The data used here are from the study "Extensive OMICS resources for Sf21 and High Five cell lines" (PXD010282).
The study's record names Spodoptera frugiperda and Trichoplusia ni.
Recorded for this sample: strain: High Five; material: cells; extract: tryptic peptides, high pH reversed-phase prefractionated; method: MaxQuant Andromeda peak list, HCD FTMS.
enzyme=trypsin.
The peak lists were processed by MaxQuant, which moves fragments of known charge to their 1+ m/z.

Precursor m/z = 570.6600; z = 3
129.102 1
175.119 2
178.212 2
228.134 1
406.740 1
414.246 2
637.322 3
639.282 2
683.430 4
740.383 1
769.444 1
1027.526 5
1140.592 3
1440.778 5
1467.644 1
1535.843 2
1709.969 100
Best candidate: LRDSILAEEIRPAAR 0.90
Modifications: none | Mass error: -0.1 ppm | Matched intensity: 83% | Cleavages seen: 5 of 14 | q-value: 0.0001
Peak annotations:
129.102 1 none
175.119 2 y1
178.212 2 none
228.134 1 none
406.740 1 y7^2
414.246 2 y4
637.322 3 none
639.282 2 none
683.430 4 y6
740.383 1 none
769.444 1 none
1027.526 5 none
1140.592 3 none
1440.778 5 y13
1467.644 1 none
1535.843 2 b14
1709.969 100 parent